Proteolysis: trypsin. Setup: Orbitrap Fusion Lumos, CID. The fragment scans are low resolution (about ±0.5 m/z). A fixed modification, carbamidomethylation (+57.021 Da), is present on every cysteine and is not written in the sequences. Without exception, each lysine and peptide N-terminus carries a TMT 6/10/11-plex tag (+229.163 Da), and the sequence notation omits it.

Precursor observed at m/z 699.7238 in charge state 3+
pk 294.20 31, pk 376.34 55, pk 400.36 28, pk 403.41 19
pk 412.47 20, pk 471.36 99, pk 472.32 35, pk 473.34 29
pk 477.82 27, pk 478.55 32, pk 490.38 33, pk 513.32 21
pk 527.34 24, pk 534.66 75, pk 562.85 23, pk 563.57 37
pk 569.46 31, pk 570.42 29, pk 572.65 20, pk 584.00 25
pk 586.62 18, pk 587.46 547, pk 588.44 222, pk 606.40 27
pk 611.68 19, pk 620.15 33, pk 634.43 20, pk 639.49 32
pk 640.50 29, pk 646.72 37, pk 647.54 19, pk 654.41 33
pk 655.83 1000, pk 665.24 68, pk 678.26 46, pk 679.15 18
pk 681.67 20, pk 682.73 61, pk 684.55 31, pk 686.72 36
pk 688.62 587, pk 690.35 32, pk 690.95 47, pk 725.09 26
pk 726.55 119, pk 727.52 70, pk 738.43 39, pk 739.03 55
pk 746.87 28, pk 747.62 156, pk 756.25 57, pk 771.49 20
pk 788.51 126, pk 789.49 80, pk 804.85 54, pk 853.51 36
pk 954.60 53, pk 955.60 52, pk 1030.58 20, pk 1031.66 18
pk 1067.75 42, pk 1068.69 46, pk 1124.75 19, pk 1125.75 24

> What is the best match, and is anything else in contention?
GIAPASPMLGNASNPNK
Posterior probability: 0.99

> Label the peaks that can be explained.
  376.34 y1
  490.38 y2
  587.46 y3
  294.20 y3++
  788.51 y5
  1030.58 y8
  400.36 b2
  471.36 b3
  639.49 b5
  726.55 b6
  954.60 b8
  477.82 b8++
  1067.75 b9
  1124.75 b10
  562.85 b10++
  655.83 b12++
  569.46 y3-H2O
  588.44 y3 13C
  727.52 b6 13C
  789.49 y5 13C

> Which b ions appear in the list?
b2, b3, b5, b6, b8, b9, b10 and b12.

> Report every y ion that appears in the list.
y1, y2, y3, y5 and y8.